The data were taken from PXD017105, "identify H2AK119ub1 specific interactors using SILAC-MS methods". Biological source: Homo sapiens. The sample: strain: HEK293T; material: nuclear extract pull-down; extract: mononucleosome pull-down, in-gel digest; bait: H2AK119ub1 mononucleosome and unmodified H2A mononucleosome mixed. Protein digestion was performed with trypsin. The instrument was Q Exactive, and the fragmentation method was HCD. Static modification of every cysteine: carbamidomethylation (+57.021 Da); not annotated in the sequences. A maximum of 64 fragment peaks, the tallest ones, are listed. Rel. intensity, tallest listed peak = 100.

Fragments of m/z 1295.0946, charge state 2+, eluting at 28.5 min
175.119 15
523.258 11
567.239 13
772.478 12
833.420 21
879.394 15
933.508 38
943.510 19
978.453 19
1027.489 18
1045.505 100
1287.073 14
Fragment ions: {"y9": 1045.505, "y7": 833.420, "b10": 978.453, "y9-H2O": 1027.489, "b9": 879.394, "y1": 175.119, "internal PQPED": 567.239}
Match: SCSSSSAVIVPQPEDPDRANTSER (0.60) / other (0.40)